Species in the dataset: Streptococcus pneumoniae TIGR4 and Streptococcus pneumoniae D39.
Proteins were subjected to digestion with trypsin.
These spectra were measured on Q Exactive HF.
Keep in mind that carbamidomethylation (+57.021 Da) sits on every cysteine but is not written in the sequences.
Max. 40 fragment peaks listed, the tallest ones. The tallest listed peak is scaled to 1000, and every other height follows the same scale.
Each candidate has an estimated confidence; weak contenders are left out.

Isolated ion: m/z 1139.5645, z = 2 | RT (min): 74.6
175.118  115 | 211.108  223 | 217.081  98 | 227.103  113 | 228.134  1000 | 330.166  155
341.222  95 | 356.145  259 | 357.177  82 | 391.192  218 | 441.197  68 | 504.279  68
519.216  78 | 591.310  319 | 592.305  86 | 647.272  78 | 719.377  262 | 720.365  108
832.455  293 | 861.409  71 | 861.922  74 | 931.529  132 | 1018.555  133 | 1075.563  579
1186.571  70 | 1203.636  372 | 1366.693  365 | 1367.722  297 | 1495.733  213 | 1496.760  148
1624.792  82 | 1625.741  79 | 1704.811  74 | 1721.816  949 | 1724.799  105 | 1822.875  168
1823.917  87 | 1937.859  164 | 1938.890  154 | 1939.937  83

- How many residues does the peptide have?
  20 residues.

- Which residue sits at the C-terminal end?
  R (arginine).

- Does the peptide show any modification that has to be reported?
  No, none to report.

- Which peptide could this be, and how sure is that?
  VQIDTPEEYQGSVIQSLSER [very strong]

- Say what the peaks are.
  175.12 [y1] | 211.11 [b2-NH3] | 217.08 [internal DT] | 227.10 [internal PE] | 228.13 [b2] | 330.17 [internal IDT] | 341.22 [b3] | 356.15 [internal PEE] | 357.18 [internal QID] | 391.19 [y3] | 504.28 [y4] | 591.31 [y5] | 719.38 [y6] | 832.46 [y7] | 861.41 [y15^2] | 931.53 [y8] | 1018.56 [y9] | 1075.56 [y10] | 1203.64 [y11] | 1366.69 [y12] | 1495.73 [y13] | 1624.79 [y14] | 1704.81 [y15-NH3] | 1721.82 [y15] | 1822.88 [y16]

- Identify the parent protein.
  Large ribosomal subunit assembly factor BipA (bipA, A0A0H2ZQ39, Streptococcus pneumoniae), residues 408 to 427.

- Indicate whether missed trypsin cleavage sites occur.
  No missed cleavages.

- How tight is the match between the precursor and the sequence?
  The calculated m/z is 1139.5635, so the error is +0.9 ppm.